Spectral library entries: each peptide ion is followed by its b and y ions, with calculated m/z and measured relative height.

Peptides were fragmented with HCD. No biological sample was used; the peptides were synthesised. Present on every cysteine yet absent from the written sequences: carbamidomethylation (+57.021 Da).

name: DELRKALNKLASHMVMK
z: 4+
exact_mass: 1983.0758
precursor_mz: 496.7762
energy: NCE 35
masses: [147.1128, 245.0768, 254.6347, 278.1533, 323.1642, 348.8613, 357.2007, 366.6802, 377.2217, 386.8756, 402.1988, 413.7427, 418.2506, 448.2493, 458.7408, 470.7642, 490.9476, 492.9476, 508.2622, 514.2620, 522.7883, 534.8116, 536.6277, 542.9813, 569.6505, 579.8098, 580.6760, 591.3537, 613.3307, 636.3517, 642.3569, 645.3211, 670.3882, 713.3940, 732.3531, 738.9177, 803.3903, 804.4379, 853.9722]
heights: [100, 14, 3, 21, 11, 2, 9, 6, 15, 2, 3, 6, 2, 3, 3, 5, 4, 48, 19, 3, 8, 11, 30, 2, 19, 6, 10, 3, 6, 4, 7, 5, 5, 6, 5, 13, 9, 7, 2]
assignment: ["y1", "b2", "y4^2", "y2", "y5^2", "y9^3", "b6^2", "y6^2", "y3", "y10^3", "y7^2", "b7^2", "b11^3", "y12^3", "y8^2", "b8^2", "y13^3", "b13^3", "y4", "b4", "y9^2", "b9^2", "b14^3", "y14^3", "b15^3", "y10^2", "y15^3", "b10^2", "b16^3", "y11^2", "b5", "y5", "b12^2", "b6", "y6", "b13^2", "y7", "b14^2", "b15^2"]

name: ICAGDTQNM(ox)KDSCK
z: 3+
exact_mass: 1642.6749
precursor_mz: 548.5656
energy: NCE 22
masses: [147.1128, 274.1220, 345.1591, 394.1755, 449.6915, 509.2024, 513.7208, 517.2075, 564.2446, 618.2552, 621.7581, 625.7606, 637.2974, 650.2688, 685.7874, 749.2920, 765.8027, 898.3757]
heights: [1, 24, 4, 2, 1, 1, 1, 2, 7, 1, 1, 1, 1, 19, 100, 1, 42, 1]
assignment: ["y1", "b2", "b3", "y3", "y7^2", "y4", "y8^2", "b5", "y9^2", "b6", "y10^2", "b11^2", "y5", "y11^2", "y12^2", "b13^2", "y13^2", "y7"]

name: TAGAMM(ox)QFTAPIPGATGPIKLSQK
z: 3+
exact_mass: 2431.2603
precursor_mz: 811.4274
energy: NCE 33
masses: [147.1128, 173.0921, 230.1135, 275.1714, 301.1506, 362.2034, 407.2633, 432.1911, 435.7740, 475.2875, 486.2979, 521.8164, 550.3271, 579.2265, 598.8535, 603.3824, 655.3956, 703.9219, 707.2851, 739.4405, 789.9643, 813.5193, 854.3535, 863.4985, 870.5407, 927.5278, 955.4012, 971.5884, 1026.4384, 1042.6255, 1099.6470, 1123.4911, 1196.6997, 1236.5752, 1309.7838, 1406.8365, 1477.8737, 1578.9214]
heights: [6, 8, 13, 2, 8, 7, 4, 4, 5, 6, 4, 3, 4, 3, 100, 9, 2, 7, 4, 5, 3, 13, 5, 3, 17, 3, 3, 12, 12, 4, 10, 2, 65, 3, 2, 10, 2, 2]
assignment: ["y1", "b2", "b3", "y2", "b4", "y3", "y7^2", "b5", "y8^2", "y4", "y9^2", "y10^2", "y11^2", "b6", "y12^2", "y5", "y13^2", "y14^2", "b7", "y15^2", "y16^2", "y7", "b8", "y17^2", "y8", "y18^2", "b9", "y9", "b10", "y10", "y11", "b11", "y12", "b12", "y13", "y14", "y15", "y16"]

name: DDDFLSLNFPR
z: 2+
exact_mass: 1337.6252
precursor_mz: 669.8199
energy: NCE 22
masses: [175.1190, 231.0612, 272.1717, 346.0881, 419.2401, 423.7452, 493.1565, 497.2794, 533.2831, 554.7929, 606.2406, 646.3671, 693.2726, 733.3992, 806.3567, 846.4832, 920.3996, 993.5516, 1067.4680, 1108.5786]
heights: [2, 7, 23, 36, 13, 1, 31, 4, 23, 3, 26, 21, 8, 100, 3, 52, 3, 12, 8, 5]
assignment: ["y1", "b2", "y2", "b3", "y3", "y7^2", "b4", "y8^2", "y4", "y9^2", "b5", "y5", "b6", "y6", "b7", "y7", "b8", "y8", "b9", "y9"]